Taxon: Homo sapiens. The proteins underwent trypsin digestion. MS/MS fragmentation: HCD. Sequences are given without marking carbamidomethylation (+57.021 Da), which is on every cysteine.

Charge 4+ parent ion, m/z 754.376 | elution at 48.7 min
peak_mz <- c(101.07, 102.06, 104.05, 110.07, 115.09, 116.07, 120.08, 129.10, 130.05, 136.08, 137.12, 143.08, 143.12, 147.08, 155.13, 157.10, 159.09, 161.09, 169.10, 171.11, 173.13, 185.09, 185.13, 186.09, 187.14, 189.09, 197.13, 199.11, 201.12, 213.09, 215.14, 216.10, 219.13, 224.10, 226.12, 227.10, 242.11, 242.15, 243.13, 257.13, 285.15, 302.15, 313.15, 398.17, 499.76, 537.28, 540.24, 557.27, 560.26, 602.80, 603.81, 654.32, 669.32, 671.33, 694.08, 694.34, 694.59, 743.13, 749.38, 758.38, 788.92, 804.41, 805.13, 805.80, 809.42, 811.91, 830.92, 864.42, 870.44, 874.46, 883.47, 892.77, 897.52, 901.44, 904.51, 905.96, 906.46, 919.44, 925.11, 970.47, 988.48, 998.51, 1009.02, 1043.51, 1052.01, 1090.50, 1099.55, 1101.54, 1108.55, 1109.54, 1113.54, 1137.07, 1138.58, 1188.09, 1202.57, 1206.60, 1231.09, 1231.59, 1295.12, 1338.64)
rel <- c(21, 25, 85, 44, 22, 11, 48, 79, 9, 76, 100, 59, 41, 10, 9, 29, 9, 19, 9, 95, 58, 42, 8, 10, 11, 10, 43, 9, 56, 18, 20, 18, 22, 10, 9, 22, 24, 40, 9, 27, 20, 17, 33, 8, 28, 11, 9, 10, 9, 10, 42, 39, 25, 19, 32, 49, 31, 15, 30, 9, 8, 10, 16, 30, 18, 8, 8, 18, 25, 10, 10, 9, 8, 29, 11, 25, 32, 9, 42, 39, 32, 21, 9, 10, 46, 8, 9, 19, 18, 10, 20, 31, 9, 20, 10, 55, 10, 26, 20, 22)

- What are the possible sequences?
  {"AAVPSGASTGIYEALELRDN(+0.98)DKTRYMGK": "confident, 99%"}

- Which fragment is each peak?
  104.05 = imm M | 129.10 = y1-H2O | 136.08 = imm Y | 143.08 = b2 | 1052.01 = y17^2 | 925.11 = y25^3 | 242.15 = b3 | 970.47 = y16^2 | 313.15 = int PSGA | 906.46 = y15^2 iso1 | 1137.07 = y19^2 | 749.38 = y12^2 | 499.76 = y8^2 | 1231.59 = y21^2 iso1 | 870.44 = y14^2 | 905.96 = y15^2 | 102.06 = imm E | 242.11 = int PSG | 1338.64 = y24^2 | 115.09 = a2 | 998.51 = y8 | 1113.54 = y9 | 1295.12 = y23^2 | 1108.55 = y18^2 | 216.10 = int SGA | 883.47 = y7 | 557.27 = y9^2 | 1231.09 = y21^2 | 1043.51 = y17-NH3^2 | 224.10 = int PSG-H2O | 758.38 = y19^3 | 1099.55 = y18-H2O^2 | 892.77 = y24^3